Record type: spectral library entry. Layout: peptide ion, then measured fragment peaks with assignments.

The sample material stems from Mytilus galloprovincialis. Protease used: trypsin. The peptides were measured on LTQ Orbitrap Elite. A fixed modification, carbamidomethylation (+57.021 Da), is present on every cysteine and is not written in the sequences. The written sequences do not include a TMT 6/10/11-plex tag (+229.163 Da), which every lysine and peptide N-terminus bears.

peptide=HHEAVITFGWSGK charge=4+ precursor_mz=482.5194
102.054	3	imm E
110.071	16	imm H
120.081	32	imm F
132.081	9	?
159.092	64	imm W
170.060	4	?
176.159	4	?
187.087	4	?
221.128	7	?
230.170	26	cleaved tag
248.181	6	?
252.647	4	b2++
253.241	3	?
253.254	9	?
255.249	10	?
257.255	34	?
257.268	25	?
259.261	30	?
261.268	29	?
303.171	7	?
367.229	27	b1
376.275	21	y1
388.224	9	?
433.297	32	y2
502.317	3	y3-H2O
504.287	13	b2
520.329	36	y3
559.338	4	?
616.360	11	?
633.331	50	b3
704.368	100	b4
763.426	5	y5
775.436	6	a5
803.436	26	b5
864.473	4	?
1140.248	3	?
1668.920	4	?
1826.259	4	?
1857.436	4	?
1943.243	3	?
Conf.: confident, 99%

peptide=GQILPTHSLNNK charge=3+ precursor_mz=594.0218
110.069	75	imm H
225.098	8	?
230.170	73	cleaved tag
248.181	21	?
253.241	62	?
253.254	100	?
255.248	66	?
255.261	59	?
257.255	51	?
259.262	52	?
259.274	35	?
261.268	37	?
376.276	23	y1
387.254	11	a2
415.250	49	b2
444.268	13	?
444.317	81	?
473.327	10	?
490.318	6	y2
500.340	23	a3
528.334	64	b3
561.316	9	y8-H2O++
604.363	14	y3
613.420	10	a4
641.418	64	b4
717.443	13	y4
795.490	6	?
804.478	15	y5
811.521	9	a6
820.682	5	?
821.507	6	b6-H2O
839.520	17	b6
936.519	5	?
966.490	7	?
1263.624	8	?
1268.637	5	?
1287.745	5	?
1368.379	6	?
1633.671	6	?
1662.190	8	?
Conf.: confident, 99%

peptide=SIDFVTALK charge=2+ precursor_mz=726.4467
120.081	3	imm F
175.156	2	?
188.159	9	?
201.123	3	?
218.150	3	?
229.166	3	?
230.170	53	cleaved tag
255.260	3	?
257.255	94	?
259.262	89	?
259.274	100	?
263.103	3	?
289.207	11	a1
316.150	2	?
317.202	26	b1
331.234	2	?
351.311	7	?
376.275	18	y1
402.291	7	a2
430.286	6	b2
473.328	4	?
489.359	12	y2
545.312	61	b3
560.396	12	y3
661.444	19	y4
664.387	8	a4
692.380	30	b4
760.513	7	y5
763.456	8	a5
791.449	16	b5
864.491	2	?
874.484	7	b6-H2O
892.497	13	b6
907.579	6	y6
945.527	4	b7-H2O
963.532	8	b7
1022.611	5	y7
1076.602	3	?
1293.756	4	?
1294.761	16	?
Conf.: confident, 99%